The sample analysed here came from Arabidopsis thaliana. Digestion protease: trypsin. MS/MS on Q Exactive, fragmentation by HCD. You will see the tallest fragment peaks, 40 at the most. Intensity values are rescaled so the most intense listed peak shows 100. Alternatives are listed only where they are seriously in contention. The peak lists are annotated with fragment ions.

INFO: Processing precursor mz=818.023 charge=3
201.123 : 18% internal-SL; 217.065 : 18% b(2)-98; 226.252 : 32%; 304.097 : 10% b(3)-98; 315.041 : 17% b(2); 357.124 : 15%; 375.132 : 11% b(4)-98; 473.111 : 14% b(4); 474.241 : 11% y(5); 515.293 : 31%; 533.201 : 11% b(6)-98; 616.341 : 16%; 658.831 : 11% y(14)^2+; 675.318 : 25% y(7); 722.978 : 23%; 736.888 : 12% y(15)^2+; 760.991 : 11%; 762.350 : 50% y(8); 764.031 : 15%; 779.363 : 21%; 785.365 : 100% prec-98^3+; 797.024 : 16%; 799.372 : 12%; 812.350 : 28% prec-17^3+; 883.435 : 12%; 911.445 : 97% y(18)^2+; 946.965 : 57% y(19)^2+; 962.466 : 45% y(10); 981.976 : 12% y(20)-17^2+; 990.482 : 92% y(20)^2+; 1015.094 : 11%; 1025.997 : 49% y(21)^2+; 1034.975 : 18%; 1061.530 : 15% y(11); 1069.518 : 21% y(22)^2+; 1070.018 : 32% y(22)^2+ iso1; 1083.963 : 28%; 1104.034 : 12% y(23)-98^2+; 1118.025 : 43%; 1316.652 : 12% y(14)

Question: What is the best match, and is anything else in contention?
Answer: M[+15.9949]S[+79.9663]SASAGEYRPSAVSLSSNGGGQR
Conf.: almost certain
Could also be: none close

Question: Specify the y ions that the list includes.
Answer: y5, y7, y8, y10, y11, y14, y15, y18, y19, y20, y21 and y22.